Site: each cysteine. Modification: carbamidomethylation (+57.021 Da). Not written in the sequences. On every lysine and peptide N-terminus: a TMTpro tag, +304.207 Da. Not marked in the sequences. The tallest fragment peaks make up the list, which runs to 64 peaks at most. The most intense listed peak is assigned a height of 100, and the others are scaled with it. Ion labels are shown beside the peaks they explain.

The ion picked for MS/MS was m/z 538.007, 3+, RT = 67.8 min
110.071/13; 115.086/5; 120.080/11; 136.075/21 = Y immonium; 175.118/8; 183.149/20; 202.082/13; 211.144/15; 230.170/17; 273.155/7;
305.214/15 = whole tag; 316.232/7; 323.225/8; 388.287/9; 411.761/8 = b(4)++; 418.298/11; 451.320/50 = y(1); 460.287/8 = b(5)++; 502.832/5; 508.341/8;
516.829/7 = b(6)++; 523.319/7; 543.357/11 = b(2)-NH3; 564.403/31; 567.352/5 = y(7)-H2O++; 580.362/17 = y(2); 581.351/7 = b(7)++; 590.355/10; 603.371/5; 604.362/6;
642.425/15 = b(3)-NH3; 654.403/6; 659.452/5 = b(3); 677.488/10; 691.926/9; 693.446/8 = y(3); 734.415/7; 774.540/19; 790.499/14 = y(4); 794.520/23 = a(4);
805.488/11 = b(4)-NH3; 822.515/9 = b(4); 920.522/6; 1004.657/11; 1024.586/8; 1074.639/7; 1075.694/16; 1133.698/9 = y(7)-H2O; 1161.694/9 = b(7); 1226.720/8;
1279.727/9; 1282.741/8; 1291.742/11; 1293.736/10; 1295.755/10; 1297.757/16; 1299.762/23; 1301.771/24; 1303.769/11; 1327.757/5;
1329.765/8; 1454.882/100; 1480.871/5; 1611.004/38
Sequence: RVVYPLEK
ID confidence: very high
PTMs: only the fixed ones; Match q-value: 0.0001; From protein: H/ACA ribonucleoprotein complex subunit DKC1 (Dkc1, Q9ESX5); Residues: 284-291; Species: Mus musculus; Precursor neutral mass: 1610.999 Da; Residues the ladder does not order: R1-V3

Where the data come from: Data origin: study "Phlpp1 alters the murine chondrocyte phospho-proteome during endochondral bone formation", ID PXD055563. Origin (species): Mus musculus. Sample conditions: material: chondrocytes; extract: total protein (unenriched); fraction: 04. Proteins were subjected to digestion with trypsin. Analysis was carried out on Orbitrap Fusion Lumos.